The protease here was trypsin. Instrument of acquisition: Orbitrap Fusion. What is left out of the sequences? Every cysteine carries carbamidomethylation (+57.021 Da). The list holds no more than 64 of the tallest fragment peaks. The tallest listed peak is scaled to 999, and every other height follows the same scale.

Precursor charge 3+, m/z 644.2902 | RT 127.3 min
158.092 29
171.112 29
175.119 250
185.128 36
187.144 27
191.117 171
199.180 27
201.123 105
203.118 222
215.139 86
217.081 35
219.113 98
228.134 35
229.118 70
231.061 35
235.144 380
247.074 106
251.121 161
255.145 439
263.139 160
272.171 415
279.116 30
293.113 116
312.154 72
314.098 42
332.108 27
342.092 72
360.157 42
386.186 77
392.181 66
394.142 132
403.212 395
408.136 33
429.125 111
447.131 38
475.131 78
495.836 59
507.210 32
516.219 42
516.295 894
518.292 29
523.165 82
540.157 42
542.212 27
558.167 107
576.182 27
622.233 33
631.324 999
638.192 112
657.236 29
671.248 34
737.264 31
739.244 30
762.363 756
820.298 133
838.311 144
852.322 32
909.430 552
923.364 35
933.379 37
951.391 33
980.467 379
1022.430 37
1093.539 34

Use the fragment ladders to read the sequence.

Precursor (3+) at m/z 644.2902: neutral mass 1929.849 Da.

In the y series, reading runs from the C-terminus and begins at water plus a proton (19.018):
y1 175.119: +156.101 = R
y2 272.171: +97.052 = P
y3 403.212: +131.041 = M
y4 516.295: +113.083 = L/I
y5 631.324: +115.029 = D
y6 762.363: +131.039 = M
y7 909.430: +147.067 = F
y8 980.467: +71.037 = A
Delta (MH+ - last y): 950.39 = a gap that this step does not resolve

b fragments, read from the N-terminus, starting with one proton (1.007):
b2 263.139: +262.132 = a gap that could be V + Y
b3 392.181: +129.042 = E
b4 507.210: +115.029 = D
b5 622.233: +115.023 = D
b6 737.264: +115.031 = D
b7 838.311: +101.047 = T
b8 951.391: +113.080 = L/I
b9 1022.430: +71.039 = A

That gives {262.132}EDDDTLAFMDLMPR; these steps do not settle the rest. L is written for L/I.

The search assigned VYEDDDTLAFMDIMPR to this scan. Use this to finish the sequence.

262.132: VY, 262.132 by calculation
The peptide's calculated mass is 1929.849 Da.

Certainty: 99%
Fragment ions: 175.119 -> y1, 272.171 -> y2, 403.212 -> y3, 516.295 -> y4, 631.324 -> y5, 762.363 -> y6, 909.430 -> y7, 980.467 -> y8, 263.139 -> b2, 392.181 -> b3, 507.210 -> b4, 622.233 -> b5, 737.264 -> b6, 838.311 -> b7, 951.391 -> b8, 1022.430 -> b9, 158.092 -> y1-NH3, 255.145 -> y2-NH3, 386.186 -> y3-NH3, 820.298 -> b7-H2O, 933.379 -> b8-H2O, 235.144 -> a2, 185.128 -> internal-LA, 187.144 -> internal-TL-CO, 191.117 -> internal-AF-CO, 201.123 -> internal-DI-CO, 215.139 -> internal-TL, 217.081 -> internal-DT, 219.113 -> internal-AF, 229.118 -> internal-DI, 231.061 -> internal-DD, 247.074 -> internal-MD, 251.121 -> internal-FM-CO, 279.116 -> internal-FM, 293.113 -> internal-YE, 314.098 -> internal-DDT-H2O, 332.108 -> internal-DDT, 360.157 -> internal-MDI, 394.142 -> internal-FMD, 408.136 -> internal-YED, 475.131 -> internal-EDDD, 523.165 -> internal-YEDD